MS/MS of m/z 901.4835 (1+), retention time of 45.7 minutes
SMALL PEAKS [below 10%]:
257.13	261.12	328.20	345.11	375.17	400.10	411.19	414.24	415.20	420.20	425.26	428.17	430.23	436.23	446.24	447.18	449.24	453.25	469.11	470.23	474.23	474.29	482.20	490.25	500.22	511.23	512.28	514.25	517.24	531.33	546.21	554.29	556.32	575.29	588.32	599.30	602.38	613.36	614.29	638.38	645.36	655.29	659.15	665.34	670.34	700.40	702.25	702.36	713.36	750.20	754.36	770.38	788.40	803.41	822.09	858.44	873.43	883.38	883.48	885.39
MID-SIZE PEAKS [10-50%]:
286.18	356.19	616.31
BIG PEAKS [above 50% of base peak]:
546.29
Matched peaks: 546.29 = y5, 286.18 = y3, 616.31 = b6, 356.19 = b4, 449.24 = y4, 645.36 = y6, 713.36 = b7, 328.20 = a4, 257.13 = b3, 883.48 = parent-H2O, 453.25 = b5, 588.32 = a6, 415.20 = internal-PYPG, 436.23 = b5-NH3, 261.12 = internal-PY, 425.26 = a5, 770.38 = b8
Best match: GQAVPYPGL
Match probability: 0.99
Alternatives: none
PTMs: none
Formula: C42H64N10O12
Calculated mass: 900.4705 Da
Share of listed intensity explained: 69%
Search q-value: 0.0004
Protein's organism: Homo sapiens
Neutral mass: 900.476 Da
Residues whose order the peaks leave open: G1-A3

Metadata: Origin (species): Homo sapiens. Recorded for this sample: material: pancreatic islets; clinical group: non-diabetic donor; treatment: none (untreated); extract: HLA class I-bound peptides (W6/32 immunoprecipitation). No protease was used to prepare these peptides. Instrument | timsTOF SCP.